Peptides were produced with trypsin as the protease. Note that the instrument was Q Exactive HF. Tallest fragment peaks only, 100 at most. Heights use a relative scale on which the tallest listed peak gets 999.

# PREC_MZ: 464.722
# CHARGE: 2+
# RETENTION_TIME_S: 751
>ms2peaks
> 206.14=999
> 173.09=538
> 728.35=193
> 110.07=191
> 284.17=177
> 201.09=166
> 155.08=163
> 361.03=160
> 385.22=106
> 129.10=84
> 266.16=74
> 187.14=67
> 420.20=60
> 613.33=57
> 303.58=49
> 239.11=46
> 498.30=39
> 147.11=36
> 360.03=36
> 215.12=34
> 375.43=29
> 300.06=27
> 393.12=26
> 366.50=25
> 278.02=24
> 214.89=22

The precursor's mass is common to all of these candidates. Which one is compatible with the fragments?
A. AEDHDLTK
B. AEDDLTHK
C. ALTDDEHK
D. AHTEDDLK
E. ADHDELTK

AEDDLTHK (B). Matched b and y ions by option: 4 for A, 7 for B, 2 for C, 1 for D and 1 for E.

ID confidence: confident, 99%
Peak identities: imm H 110.07 | y1-H2O+ 129.10 | y1+ 147.11 | b2+ 201.09 | y2-H2O+ 266.16 | y2+ 284.17 | y3+ 385.22 | y7-H2O++ 420.20 | y4+ 498.30 | y5+ 613.33 | y6+ 728.35